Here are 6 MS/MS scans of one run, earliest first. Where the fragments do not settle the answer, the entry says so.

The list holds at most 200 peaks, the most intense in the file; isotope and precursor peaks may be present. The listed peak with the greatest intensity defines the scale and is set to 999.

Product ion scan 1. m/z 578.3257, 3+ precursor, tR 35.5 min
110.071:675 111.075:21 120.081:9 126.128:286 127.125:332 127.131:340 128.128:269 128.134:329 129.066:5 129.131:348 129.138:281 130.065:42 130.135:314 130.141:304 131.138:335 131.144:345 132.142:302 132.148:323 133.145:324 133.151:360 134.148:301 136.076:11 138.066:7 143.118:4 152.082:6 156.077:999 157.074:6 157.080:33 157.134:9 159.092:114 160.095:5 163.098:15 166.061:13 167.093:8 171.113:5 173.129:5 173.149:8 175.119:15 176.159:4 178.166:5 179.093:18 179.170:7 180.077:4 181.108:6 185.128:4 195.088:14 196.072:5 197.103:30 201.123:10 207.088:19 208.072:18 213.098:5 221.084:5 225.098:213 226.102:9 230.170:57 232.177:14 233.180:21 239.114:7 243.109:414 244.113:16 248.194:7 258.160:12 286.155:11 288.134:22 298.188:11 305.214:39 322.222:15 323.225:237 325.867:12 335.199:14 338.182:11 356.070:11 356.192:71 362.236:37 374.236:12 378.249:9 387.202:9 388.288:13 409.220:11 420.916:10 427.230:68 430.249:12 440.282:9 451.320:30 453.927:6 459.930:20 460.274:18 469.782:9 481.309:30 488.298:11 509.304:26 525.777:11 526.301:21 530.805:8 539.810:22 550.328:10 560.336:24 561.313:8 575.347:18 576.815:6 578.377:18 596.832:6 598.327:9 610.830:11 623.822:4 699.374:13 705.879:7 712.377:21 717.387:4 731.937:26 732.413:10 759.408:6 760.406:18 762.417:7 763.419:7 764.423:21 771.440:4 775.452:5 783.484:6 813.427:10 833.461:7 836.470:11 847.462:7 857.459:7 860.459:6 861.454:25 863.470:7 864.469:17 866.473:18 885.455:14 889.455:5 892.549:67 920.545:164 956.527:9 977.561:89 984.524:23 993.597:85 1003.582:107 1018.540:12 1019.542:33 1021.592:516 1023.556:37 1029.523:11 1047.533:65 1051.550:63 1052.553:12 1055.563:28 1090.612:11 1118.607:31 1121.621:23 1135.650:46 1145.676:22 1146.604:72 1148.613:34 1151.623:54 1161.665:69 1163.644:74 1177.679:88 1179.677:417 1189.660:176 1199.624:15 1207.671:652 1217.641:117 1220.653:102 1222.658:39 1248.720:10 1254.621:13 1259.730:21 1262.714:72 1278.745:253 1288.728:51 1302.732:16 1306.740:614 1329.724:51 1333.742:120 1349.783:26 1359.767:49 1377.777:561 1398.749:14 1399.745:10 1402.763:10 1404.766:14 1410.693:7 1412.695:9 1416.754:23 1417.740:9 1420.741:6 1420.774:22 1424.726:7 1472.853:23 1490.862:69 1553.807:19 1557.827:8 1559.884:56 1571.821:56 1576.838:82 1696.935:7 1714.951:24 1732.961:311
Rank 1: no peptide assigned
Observed mass: 1731.955 Da

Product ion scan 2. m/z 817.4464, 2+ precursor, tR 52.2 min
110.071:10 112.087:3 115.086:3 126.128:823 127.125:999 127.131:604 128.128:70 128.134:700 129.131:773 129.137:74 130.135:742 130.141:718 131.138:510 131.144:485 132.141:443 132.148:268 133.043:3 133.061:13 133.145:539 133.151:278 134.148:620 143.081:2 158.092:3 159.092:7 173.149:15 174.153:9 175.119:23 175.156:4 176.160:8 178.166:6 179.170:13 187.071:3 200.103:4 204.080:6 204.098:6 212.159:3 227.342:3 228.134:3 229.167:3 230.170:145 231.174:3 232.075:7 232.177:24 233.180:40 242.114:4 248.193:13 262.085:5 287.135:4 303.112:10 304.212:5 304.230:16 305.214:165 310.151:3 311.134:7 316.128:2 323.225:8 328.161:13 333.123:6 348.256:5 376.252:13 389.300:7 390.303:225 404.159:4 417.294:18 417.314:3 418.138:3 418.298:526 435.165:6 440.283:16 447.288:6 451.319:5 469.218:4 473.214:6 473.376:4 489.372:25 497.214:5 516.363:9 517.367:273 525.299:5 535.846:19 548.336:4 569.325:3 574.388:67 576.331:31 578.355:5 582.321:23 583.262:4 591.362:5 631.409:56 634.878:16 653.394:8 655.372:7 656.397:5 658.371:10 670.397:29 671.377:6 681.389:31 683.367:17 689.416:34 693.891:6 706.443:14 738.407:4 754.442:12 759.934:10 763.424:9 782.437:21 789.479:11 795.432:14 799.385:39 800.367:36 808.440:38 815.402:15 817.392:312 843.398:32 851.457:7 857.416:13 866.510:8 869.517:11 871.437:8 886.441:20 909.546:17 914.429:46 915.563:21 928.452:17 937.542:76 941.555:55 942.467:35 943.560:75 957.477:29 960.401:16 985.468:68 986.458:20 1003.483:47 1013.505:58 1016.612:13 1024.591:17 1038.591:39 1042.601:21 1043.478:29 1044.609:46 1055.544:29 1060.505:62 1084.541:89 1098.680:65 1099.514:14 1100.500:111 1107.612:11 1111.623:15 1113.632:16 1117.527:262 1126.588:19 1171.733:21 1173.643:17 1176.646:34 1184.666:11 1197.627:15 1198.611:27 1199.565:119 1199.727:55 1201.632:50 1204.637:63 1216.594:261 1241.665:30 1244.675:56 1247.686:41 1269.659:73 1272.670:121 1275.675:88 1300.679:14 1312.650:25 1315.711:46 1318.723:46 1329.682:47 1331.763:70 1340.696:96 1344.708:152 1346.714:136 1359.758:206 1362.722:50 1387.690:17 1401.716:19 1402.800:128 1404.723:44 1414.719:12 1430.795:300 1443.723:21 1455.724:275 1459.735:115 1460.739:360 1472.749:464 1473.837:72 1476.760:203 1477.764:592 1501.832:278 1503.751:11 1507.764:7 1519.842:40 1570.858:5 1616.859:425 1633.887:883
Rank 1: no confident match
Observed mass: 1632.878 Da

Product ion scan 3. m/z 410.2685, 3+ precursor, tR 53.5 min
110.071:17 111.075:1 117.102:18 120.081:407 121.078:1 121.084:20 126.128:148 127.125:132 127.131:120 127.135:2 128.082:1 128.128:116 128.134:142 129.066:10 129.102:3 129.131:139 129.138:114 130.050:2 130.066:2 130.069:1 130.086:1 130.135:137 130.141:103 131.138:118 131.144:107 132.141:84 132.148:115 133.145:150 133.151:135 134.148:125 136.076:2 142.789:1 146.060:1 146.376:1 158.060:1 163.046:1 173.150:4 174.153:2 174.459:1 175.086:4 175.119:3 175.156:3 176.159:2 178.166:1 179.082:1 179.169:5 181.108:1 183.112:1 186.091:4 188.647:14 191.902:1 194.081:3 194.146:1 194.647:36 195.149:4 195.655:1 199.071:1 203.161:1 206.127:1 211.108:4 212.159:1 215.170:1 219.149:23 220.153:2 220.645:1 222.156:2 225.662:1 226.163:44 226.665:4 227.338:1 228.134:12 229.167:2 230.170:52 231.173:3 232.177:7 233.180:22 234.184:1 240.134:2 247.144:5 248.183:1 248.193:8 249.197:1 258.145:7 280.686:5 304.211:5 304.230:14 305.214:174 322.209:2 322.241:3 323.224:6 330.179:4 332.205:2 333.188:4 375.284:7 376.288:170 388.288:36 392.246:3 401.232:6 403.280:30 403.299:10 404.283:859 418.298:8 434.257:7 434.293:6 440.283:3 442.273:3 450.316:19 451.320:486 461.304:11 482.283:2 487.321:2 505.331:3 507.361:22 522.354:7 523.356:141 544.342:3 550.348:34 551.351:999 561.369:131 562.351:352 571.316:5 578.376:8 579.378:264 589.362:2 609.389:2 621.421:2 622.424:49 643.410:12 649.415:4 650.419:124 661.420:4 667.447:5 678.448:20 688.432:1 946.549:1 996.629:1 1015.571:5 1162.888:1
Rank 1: no confident match
Observed mass: 1227.784 Da

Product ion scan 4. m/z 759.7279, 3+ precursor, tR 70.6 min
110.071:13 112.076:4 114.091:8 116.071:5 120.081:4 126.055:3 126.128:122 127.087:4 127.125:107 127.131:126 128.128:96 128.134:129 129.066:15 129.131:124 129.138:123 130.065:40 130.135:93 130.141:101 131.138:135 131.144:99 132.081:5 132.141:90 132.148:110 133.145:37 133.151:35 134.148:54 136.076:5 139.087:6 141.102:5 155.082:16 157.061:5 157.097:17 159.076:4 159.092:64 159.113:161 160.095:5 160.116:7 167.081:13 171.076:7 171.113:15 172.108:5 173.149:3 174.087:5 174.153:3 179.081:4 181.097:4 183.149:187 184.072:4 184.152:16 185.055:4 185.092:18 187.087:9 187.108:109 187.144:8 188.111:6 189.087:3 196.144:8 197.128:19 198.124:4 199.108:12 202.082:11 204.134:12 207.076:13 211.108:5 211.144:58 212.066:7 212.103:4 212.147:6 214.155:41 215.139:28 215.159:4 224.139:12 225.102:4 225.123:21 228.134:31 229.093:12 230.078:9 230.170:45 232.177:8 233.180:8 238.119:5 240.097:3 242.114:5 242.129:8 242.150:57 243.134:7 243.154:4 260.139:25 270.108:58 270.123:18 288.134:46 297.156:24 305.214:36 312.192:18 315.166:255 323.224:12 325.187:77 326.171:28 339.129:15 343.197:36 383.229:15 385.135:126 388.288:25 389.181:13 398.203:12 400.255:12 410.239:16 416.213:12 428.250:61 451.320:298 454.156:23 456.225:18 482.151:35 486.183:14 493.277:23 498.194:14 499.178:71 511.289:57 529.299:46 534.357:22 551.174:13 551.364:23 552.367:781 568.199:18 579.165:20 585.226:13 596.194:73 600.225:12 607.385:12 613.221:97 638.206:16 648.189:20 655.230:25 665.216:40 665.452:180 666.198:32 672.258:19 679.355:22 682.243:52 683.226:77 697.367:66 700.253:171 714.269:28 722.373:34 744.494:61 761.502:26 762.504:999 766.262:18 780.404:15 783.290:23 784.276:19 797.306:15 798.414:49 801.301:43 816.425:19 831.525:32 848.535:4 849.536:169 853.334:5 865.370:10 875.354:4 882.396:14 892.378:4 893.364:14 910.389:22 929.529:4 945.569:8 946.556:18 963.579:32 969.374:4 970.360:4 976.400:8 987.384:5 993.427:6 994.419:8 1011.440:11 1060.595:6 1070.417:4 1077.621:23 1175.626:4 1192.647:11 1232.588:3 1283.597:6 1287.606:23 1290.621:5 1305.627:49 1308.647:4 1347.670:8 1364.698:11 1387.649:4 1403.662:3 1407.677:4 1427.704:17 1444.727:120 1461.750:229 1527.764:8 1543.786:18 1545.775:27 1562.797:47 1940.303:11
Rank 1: unassigned
Observed mass: 2276.162 Da

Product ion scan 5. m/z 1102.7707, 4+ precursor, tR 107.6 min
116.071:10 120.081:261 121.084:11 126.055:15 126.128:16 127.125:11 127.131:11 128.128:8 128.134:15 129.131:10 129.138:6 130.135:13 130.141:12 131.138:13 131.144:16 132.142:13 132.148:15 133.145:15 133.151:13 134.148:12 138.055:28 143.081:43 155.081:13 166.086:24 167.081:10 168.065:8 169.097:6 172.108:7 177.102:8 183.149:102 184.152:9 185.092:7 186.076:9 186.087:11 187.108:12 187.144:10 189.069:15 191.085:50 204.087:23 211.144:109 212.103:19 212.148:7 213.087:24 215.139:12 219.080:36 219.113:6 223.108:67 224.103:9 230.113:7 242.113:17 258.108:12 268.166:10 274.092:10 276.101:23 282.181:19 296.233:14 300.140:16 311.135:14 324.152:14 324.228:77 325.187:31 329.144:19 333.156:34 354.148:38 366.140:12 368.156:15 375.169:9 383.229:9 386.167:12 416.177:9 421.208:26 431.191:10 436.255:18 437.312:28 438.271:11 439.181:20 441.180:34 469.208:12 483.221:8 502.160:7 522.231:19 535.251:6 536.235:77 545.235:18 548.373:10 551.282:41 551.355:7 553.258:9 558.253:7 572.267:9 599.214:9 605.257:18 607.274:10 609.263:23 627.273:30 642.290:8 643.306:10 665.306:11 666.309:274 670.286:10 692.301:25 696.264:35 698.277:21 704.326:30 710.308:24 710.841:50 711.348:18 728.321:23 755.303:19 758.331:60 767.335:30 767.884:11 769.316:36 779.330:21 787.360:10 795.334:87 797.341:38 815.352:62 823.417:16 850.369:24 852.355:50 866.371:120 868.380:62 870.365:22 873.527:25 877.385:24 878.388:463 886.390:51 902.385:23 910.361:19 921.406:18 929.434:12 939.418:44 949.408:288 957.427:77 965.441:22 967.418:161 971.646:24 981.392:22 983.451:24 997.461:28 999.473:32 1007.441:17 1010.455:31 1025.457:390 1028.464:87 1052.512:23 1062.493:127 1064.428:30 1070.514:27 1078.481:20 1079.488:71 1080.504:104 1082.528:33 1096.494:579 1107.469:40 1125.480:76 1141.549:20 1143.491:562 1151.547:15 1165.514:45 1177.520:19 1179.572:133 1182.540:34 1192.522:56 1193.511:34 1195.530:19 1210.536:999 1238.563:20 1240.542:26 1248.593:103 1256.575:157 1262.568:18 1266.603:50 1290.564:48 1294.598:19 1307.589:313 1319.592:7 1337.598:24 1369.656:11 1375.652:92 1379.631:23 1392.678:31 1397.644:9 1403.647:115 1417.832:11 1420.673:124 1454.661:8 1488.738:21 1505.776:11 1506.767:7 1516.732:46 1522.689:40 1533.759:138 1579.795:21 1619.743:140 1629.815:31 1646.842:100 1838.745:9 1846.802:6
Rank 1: no peptide assigned
Observed mass: 4407.054 Da

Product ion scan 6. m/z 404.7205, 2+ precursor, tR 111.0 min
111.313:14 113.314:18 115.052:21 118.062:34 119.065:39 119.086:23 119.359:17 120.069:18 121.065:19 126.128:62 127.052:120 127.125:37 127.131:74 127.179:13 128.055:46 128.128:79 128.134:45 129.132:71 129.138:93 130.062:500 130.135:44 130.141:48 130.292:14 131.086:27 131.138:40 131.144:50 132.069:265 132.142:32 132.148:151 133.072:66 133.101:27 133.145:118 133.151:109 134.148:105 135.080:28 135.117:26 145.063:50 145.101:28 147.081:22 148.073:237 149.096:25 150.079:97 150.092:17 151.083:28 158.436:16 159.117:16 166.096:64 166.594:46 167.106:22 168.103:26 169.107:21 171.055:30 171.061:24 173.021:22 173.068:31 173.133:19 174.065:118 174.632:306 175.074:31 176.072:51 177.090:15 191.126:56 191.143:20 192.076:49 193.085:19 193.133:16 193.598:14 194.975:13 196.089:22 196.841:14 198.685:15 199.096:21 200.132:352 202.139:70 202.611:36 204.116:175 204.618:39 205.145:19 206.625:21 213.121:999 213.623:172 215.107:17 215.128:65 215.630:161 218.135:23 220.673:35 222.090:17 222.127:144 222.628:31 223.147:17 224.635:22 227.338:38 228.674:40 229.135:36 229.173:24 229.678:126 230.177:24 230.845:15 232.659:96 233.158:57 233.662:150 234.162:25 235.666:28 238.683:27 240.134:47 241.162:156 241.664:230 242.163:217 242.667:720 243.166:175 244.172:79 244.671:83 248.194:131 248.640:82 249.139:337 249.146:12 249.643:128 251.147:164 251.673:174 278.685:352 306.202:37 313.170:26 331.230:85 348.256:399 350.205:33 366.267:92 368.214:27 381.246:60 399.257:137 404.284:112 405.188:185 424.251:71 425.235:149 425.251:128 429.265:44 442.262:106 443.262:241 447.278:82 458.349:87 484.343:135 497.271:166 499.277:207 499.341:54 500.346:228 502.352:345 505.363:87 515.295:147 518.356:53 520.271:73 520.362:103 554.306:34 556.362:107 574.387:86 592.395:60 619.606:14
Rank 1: no confident match
Observed mass: 807.426 Da

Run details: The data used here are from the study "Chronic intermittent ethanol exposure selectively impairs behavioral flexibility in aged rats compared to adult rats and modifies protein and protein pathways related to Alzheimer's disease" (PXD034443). The biological source of the sample is Rattus norvegicus. The sample: material: hippocampus; time: young adult (8 weeks old at start); tmt mix: ethanol gavage and water gavage rats; fraction: 19. Protein digestion was performed with trypsin. Spectrometer: Q Exactive HF.